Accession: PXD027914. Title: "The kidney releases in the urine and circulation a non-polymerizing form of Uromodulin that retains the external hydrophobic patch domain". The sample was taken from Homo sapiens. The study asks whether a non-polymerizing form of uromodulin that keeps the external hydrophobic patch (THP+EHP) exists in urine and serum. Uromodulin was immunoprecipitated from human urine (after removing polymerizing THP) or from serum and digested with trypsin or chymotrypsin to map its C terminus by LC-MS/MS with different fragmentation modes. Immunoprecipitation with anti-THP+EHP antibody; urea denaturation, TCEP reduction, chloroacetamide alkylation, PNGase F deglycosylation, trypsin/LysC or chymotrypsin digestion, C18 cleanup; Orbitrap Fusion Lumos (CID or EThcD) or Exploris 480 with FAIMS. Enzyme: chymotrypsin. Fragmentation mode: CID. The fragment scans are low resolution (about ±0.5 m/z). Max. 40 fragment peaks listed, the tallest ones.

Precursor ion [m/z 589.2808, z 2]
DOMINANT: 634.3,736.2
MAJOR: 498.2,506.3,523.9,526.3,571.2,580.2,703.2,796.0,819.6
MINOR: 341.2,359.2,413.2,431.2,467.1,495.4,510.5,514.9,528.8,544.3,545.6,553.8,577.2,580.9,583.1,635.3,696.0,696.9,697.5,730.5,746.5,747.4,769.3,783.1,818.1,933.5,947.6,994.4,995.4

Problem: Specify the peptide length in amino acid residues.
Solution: Residue count: 9.

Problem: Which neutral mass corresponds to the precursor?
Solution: That works out to 1176.547 Da: (m/z − 1.00728) × 2.

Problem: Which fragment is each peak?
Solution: b3-H2O+ 413.2 | b3+ 431.2 | y4+ 506.3 | b4-H2O+ 526.3 | b4+ 544.3 | precursor-H2O++ 580.2 | y5+ 634.3 | y5+ 13C 635.3 | y6-NH3+ 730.5 | y6+ 747.4 | b6+ 769.3 | y7+ 933.5 | b8-H2O+ 994.4 | b8-NH3+ 995.4

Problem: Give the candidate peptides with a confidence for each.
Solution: EDWIKPENF
Confidence: 0.99

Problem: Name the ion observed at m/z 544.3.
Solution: m/z 544.3 corresponds to b4+, i.e. the first 4 residues (EDWI), charge 1+.

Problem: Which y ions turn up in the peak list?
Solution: y4, y5, y6 and y7.

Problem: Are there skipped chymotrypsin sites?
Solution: After W3; 1 in total.